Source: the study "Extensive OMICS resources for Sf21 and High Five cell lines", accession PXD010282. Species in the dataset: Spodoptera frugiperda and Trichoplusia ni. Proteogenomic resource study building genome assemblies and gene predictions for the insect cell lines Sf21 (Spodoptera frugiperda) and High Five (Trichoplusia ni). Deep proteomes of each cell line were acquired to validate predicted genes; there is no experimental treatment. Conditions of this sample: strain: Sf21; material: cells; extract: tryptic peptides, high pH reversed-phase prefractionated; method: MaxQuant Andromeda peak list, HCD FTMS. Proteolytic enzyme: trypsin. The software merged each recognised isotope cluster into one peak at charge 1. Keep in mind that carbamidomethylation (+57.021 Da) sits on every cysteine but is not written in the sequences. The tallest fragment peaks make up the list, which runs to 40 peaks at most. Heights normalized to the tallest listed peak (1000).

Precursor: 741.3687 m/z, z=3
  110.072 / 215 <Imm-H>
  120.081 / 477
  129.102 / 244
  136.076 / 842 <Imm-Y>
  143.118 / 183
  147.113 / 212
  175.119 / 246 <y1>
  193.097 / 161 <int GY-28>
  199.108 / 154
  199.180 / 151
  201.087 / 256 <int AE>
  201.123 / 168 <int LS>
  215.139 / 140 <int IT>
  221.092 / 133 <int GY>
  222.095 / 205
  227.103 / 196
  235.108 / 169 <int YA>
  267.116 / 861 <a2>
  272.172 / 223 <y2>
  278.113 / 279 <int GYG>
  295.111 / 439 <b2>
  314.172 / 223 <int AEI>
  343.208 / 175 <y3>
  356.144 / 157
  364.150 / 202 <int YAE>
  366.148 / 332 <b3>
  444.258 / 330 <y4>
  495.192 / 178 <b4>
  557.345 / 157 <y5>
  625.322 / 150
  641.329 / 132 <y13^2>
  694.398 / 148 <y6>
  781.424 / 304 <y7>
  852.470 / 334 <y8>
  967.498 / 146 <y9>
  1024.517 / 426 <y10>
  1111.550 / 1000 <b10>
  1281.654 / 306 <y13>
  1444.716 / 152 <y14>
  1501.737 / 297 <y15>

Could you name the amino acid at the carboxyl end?
Arginine (R).

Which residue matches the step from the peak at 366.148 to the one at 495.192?
The gap is 129.044, which matches glutamate (E), residue mass 129.043.

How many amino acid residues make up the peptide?
The peptide has 21 residues.

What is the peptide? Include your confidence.
1. MYAEILGYGLSGDASHITAPR - confident, 99%